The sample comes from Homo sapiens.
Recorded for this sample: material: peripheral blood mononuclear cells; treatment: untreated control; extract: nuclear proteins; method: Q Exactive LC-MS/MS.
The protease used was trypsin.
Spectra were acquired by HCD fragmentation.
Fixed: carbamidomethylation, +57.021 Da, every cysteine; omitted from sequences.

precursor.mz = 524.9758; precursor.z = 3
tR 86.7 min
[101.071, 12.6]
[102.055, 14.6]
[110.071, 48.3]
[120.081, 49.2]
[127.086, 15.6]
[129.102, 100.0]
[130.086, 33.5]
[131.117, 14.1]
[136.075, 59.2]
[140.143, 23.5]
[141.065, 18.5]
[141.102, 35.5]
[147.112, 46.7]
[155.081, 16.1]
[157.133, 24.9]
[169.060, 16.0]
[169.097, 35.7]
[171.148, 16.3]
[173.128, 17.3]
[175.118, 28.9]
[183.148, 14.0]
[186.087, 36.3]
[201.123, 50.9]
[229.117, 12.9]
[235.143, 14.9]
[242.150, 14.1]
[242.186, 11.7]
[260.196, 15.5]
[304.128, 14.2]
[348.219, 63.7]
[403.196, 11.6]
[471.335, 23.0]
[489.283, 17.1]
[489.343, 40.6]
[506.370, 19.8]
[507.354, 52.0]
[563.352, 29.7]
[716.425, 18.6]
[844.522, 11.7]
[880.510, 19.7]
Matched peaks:
* 147.112 = y1
* 260.196 = y2
* 716.425 = y6
* 844.522 = y7
* 563.352 = y10^2
* 186.087 = b2
* 129.102 = y1-H2O
* 130.086 = y1-NH3
* 242.186 = y2-H2O
* 169.060 = b2-NH3
* 101.071 = imm(Q)
* 136.075 = imm(Y)
Proposed peptides:
1) ANYVPALKLNQTLK (90%)
Modifications: none; Chemical formula: C72H121N19O20; Cleavages seen: 6 of 13; Organism: Homo sapiens; Residues the ladder does not order: A1-N2, Y3-V4, P5-L7, L9-T12